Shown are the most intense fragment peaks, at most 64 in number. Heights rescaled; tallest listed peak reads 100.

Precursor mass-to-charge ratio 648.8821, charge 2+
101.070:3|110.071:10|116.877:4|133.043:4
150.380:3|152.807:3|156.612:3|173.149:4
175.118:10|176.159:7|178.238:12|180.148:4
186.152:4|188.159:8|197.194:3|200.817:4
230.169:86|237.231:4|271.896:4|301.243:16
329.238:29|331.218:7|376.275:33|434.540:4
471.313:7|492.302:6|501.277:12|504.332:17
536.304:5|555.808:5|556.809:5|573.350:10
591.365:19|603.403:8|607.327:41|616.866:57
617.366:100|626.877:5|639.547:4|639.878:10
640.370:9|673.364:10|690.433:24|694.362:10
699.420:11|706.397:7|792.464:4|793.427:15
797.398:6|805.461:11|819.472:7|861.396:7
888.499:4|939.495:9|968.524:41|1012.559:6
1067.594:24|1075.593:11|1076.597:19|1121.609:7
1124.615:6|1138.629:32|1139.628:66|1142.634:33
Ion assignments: 376.275 [y1+ +K(+229.16)], 504.332 [y2+ +Q], 591.365 [y3+ +S], 690.433 [y4+ +V], 805.461 [y5+ +D], 968.524 [y6+ +Y], 329.238 [b1+ +(+229.16)-V], 492.302 [b2+ +Y], 607.327 [b3+ +D], 706.397 [b4+ +V], 793.427 [b5+ +S], 573.350 [y3-H2O+], 301.243 [a1+], 639.878 [p-H2O++], 640.370 [p-NH3++], 101.070 [Imm-Q], 230.169 [whole tag]
Peptide: (+229.16)-VYDVSQK(+229.16)
Confidence in the match: 99%
Also possible: none
Mass error: +0.4 ppm | Backbone bonds with an ion: 6 of 6 | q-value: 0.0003 | From protein: Ceramide-1-phosphate transfer protein (CPTP, A0ABI8AKI2) | Residues: 202-208 | Neutral mass: 1295.750 Da | Order not shown by the fragments: none

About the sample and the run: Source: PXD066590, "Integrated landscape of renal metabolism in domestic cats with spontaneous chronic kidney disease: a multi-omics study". The sample material stems from Felis catus. Sample details: material: kidney cortex. For digestion, trypsin was used. Data were collected on Orbitrap Fusion Lumos.